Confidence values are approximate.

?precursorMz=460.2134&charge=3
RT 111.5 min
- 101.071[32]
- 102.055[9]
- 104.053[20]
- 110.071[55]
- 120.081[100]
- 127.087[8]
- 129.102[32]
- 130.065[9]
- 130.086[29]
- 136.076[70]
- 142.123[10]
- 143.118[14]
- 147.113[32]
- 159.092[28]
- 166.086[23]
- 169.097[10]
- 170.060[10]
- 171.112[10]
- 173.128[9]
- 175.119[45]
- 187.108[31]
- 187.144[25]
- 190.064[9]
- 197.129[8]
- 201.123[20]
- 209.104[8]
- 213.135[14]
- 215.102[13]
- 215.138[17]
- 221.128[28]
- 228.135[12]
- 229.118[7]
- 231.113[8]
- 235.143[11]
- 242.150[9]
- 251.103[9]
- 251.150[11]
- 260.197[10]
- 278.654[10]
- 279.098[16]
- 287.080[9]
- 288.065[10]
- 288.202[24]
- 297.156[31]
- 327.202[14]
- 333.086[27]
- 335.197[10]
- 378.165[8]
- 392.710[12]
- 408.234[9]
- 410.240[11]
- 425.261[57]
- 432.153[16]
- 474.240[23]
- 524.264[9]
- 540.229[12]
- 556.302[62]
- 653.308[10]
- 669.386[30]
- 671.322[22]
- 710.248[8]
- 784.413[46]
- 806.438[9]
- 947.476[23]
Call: [Carbamidomethyl]-C[Carbamidomethyl]DVYDIMHLR, moderate, 70%
Peak annotations: 104.053 = Imm-M; 110.071 = Imm-H; 136.076 = Imm-Y; 175.119 = y1; 187.108 = internal-DV-CO; 190.064 = a1; 201.123 = internal-DI-CO; 213.135 = y3 2+; 215.102 = internal-DV; 229.118 = internal-DI; 251.103 = internal-YD-CO; 251.150 = internal-HL; 278.654 = y4 2+; 279.098 = internal-YD; 288.202 = y2; 333.086 = b2; 335.197 = y5 2+; 378.165 = internal-DVY; 392.710 = y6 2+; 408.234 = y3-NH3; 425.261 = y3; 432.153 = b3; 474.240 = y7 2+; 556.302 = y4; 669.386 = y5; 710.248 = b5; 784.413 = y6; 947.476 = y7

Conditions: Organism: Mus musculus. Experimental condition: genotype: wild type. Cleavage enzyme: trypsin. Tandem mass spectra were obtained on Q Exactive Plus by means of HCD fragmentation.